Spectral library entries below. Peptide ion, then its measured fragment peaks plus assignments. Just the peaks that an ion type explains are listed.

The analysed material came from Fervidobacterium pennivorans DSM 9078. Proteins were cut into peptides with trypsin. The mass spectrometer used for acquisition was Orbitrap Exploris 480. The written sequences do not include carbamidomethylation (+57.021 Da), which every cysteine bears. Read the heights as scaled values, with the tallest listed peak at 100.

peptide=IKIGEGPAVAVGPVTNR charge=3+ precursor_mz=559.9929
- 175.119 = 12 = y1
- 242.186 = 20 = b2
- 285.156 = 18 = y5-NH3++
- 293.670 = 31 = y5++
- 390.208 = 19 = y3
- 489.275 = 22 = y4
- 586.329 = 61 = y5
- 643.351 = 100 = y6
- 742.425 = 34 = y7
- 766.453 = 26 = b8
- 813.455 = 20 = y8
- 936.550 = 23 = b10
Conf.: very high, 99%

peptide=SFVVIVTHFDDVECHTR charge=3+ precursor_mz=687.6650
- 120.081 = 40 = immonium F
- 175.119 = 20 = y1
- 207.113 = 100 = y3++
- 235.105 = 68 = b2
- 312.228 = 8 = VVI internal
- 334.176 = 25 = b3
- 573.256 = 9 = y4
- 658.277 = 23 = y10++
- 708.801 = 24 = y11++
- 801.364 = 11 = y6
- 814.877 = 22 = y13++
- 864.413 = 15 = y14++
- 913.940 = 9 = y15++
- 914.446 = 12 = y15++ 13C
- 916.393 = 13 = y7
- 1031.415 = 24 = y8
- 1178.489 = 38 = y9
- 1315.546 = 14 = y10
- 1416.588 = 16 = y11
Conf.: very high, 99%